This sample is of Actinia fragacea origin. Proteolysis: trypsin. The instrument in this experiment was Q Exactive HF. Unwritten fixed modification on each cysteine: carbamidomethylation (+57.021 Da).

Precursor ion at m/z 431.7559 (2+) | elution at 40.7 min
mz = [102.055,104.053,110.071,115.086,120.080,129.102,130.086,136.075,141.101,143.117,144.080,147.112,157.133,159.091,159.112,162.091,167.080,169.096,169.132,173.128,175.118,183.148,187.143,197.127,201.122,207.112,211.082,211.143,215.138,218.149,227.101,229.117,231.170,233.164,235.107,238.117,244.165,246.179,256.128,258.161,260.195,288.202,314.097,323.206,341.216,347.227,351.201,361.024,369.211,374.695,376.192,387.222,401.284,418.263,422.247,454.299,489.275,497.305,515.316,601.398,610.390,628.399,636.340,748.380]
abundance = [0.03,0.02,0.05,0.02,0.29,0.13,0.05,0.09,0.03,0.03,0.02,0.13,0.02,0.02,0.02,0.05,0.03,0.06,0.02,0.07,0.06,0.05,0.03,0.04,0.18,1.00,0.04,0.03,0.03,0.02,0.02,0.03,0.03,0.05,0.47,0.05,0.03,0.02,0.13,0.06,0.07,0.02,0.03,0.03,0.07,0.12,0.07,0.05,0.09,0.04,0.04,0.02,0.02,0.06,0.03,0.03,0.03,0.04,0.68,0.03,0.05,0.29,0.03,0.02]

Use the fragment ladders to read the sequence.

The precursor at m/z 431.7559 with charge 2+ has a neutral mass of 861.497 Da.

y series, read from the C-terminus, beginning at water plus a proton (19.018):
y1 147.112: +128.094 = K
y2 260.195: +113.083 = L/I
y3 347.227: +87.032 = S
y4 418.263: +71.036 = A
y5 515.316: +97.053 = P
y6 628.399: +113.083 = L/I
Gap from the last y ion to MH+: 234.11 = a gap, perhaps A + Y, or F + S, or H + P

Result: [234.11 Da]LPASLK, incomplete where a mass is shown. I and L are not distinguished.

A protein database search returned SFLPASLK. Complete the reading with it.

The gap of 234.11 is SF, calculated 234.100.
Total: 861.496 Da calculated, 861.497 Da from the precursor.

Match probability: 0.99
Ions assigned:
* 120.080 = imm. F
* 129.102 = y1-H2O
* 130.086 = y1-NH3
* 141.101 = int. PA-CO
* 147.112 = y1
* 169.096 = int. PA
* 183.148 = int. LP-CO
* 201.122 = y4-NH3(2+)
* 207.112 = a2
* 211.143 = int. LP
* 235.107 = b2
* 238.117 = int. PAS-H2O
* 256.128 = int. PAS
* 258.161 = y5(2+)
* 260.195 = y2
* 347.227 = y3
* 369.211 = int. LPAS
* 418.263 = y4
* 497.305 = y5-H2O
* 515.316 = y5
* 610.390 = y6-H2O
* 628.399 = y6